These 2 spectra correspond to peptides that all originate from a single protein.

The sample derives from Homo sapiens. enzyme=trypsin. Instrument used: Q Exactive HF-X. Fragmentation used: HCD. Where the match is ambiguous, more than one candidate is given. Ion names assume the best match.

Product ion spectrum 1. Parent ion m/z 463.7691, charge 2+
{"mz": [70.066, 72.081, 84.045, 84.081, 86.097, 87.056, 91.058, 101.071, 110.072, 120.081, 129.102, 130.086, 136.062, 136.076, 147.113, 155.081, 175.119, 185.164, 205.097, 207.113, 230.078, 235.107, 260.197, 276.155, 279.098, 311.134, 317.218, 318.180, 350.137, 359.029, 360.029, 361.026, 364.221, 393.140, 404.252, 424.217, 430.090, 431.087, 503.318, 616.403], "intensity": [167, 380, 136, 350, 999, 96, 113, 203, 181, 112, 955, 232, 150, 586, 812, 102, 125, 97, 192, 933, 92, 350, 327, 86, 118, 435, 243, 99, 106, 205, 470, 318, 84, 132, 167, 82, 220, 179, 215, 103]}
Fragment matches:
147.113	y1 +K
276.155	y2 +E
404.252	y3 +K
503.318	y4 +V
616.403	y5 +I
311.134	b3 +(-17.03)-QAQ
424.217	b4 +I
129.102	y1-H2O
130.086	y1-NH3
364.221	y6-NH3++
84.045	a1
155.081	a2
72.081	V immonium
84.081	K-NH3 immonium
86.097	L/I immonium
101.071	Q immonium
ID: (-17.03)-QAQIVKEK
Reliability: 0.99
Other contenders: nothing close

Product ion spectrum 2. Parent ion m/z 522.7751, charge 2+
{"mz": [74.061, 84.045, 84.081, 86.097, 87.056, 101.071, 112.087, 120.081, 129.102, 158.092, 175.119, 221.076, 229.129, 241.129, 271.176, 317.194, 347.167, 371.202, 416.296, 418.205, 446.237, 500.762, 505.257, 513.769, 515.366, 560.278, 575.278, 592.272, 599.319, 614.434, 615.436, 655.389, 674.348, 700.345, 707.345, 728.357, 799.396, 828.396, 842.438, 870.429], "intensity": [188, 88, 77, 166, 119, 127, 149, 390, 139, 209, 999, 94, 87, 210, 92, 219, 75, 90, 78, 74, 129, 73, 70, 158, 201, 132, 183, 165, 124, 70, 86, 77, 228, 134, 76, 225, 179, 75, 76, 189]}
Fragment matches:
175.119	y1 +R
317.194	y3 +AA
446.237	y4 +E
575.278	y5 +E
674.348	y6 +V
371.202	b3 +(+42.01)-ATR
599.319	b5 +VE
728.357	b6 +E
799.396	b7 +A
870.429	b8 +A
158.092	y1-NH3
229.129	y2-NH3
842.438	a8
513.769	prec-H2O++
74.061	T immonium
84.045	E-H2O immonium
112.087	R-NH3 immonium
ID: (+42.01)-ATRVEEAAR
Reliability: 0.99
Other contenders: nothing close

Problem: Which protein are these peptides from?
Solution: Gamma-taxilin (TXLNG, Q9NUQ3).

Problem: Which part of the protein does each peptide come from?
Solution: ATRVEEAAR (2-10), QAQIVKEK (184-191).

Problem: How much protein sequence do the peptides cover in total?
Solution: Sequence coverage: 17/528 residues, 3%.